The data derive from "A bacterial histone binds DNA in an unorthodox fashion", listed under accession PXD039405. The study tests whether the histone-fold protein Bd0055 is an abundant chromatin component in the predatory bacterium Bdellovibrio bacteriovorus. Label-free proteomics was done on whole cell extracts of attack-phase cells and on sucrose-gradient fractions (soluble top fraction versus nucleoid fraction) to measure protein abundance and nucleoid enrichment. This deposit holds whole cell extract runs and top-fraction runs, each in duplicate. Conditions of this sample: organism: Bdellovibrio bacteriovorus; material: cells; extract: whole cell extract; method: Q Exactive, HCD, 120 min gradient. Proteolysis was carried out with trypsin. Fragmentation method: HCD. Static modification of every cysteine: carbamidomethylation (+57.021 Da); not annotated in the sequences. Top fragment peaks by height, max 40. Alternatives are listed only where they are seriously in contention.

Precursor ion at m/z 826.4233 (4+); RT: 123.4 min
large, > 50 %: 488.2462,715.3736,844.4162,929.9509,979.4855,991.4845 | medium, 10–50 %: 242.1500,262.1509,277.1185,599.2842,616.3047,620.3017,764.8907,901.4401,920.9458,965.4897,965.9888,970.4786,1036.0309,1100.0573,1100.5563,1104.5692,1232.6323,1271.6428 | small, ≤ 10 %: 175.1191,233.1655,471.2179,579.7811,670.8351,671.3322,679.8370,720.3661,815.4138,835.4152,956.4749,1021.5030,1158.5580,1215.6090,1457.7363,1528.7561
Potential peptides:
  PGTITAIHDDHISVATGDGVLQLFEVQPESR (confidence 0.85)
PTMs: none
Monoisotopic mass: 3301.6579 Da
Error: +1.9 ppm
Bonds covered: 19 of 30
Order taken from the database: P1-D10, G17-D18, P28-E29
Assignments: 175.1191: y1, 262.1509: y2, 488.2462: y4, 616.3047: y5, 715.3736: y6, 844.4162: y7, 991.4845: y8, 1104.5692: y9, 1232.6323: y10, 1021.5030: b10, 1158.5580: b11, 579.7811: b11++, 1271.6428: b12, 679.8370: b13++, 1457.7363: b14, 764.8907: b15++, 815.4138: b16++, 901.4401: b18++, 929.9509: b19++, 620.3017: b19+++, 979.4855: b20++, 1036.0309: b21++, 1100.0573: b22++, 471.2179: y4-NH3, 599.2842: y5-NH3, 1215.6090: y10-NH3, 670.8351: b13-H2O++, 720.3661: b14-H2O++, 920.9458: b19-H2O++, 970.4786: b20-H2O++, 242.1500: internal LQ, 277.1185: internal FE, 671.3322: b13-H2O++ M+1, 1100.5563: b22++ M+1